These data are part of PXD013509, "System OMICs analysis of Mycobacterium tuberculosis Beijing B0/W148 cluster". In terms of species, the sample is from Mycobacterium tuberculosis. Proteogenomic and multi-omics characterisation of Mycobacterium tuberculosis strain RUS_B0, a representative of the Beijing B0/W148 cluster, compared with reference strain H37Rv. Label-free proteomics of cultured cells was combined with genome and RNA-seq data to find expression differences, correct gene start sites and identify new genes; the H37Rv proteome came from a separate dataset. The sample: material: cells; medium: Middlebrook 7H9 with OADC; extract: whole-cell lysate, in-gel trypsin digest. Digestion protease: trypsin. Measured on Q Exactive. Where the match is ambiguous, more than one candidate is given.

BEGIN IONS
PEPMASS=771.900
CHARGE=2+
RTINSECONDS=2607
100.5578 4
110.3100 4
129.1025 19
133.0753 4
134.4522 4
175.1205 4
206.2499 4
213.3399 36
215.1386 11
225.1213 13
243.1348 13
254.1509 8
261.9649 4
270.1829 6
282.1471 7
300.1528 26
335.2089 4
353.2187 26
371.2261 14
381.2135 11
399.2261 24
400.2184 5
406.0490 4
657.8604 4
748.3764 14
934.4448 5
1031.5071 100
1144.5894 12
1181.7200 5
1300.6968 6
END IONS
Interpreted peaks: 175.12 (y1), 748.38 (y6), 934.44 (y8), 1031.51 (y9), 1144.59 (y10), 243.13 (b2), 300.15 (b3), 399.23 (b4), 225.12 (b2-H2O), 282.15 (b3-H2O), 381.21 (b4-H2O), 215.14 (a2), 270.18 (internal LGV)
Best candidate: ELGVIPADC(+57.02)QLTAR [high, 99%]
Modifications: carbamidomethylation on C9 | Bonds covered: 7 of 13 | Protein: Arylsulfatase AtsD (atsD, A0A2I7W4C5) | Order not fixed by the main ion series: E1-L2, A7-D8, C9-A13